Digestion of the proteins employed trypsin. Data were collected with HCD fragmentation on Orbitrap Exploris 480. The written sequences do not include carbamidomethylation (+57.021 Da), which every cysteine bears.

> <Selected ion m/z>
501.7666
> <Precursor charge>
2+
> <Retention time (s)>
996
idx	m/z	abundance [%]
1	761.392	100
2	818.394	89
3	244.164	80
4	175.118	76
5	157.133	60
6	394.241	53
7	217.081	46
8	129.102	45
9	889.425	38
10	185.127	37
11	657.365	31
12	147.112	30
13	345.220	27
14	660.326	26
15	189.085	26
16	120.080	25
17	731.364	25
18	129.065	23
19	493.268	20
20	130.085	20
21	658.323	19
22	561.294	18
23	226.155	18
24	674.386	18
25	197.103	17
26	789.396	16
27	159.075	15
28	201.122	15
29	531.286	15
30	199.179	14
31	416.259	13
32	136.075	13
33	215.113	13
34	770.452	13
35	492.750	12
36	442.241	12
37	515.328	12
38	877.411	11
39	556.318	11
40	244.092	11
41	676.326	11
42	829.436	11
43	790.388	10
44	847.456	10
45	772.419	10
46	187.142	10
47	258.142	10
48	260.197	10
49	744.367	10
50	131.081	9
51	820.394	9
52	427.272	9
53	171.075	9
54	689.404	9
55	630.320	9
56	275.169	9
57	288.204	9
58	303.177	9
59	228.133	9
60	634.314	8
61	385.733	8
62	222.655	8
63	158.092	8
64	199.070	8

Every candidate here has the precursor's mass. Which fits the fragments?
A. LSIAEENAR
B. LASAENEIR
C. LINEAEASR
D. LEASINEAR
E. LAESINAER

The answer is B. Series b and y, matched ions: 3 for A, 8 for B, 2 for C, 2 for D and 4 for E.

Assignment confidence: 0.99
Annotation: 175.118 -> y1 +R, 288.204 -> y2 +I, 531.286 -> y4 +NE, 660.326 -> y5 +E, 731.364 -> y6 +A, 818.394 -> y7 +S, 889.425 -> y8 +A, 185.127 -> b2 +LA, 158.092 -> y1-NH3, 157.133 -> a2, 244.164 -> a3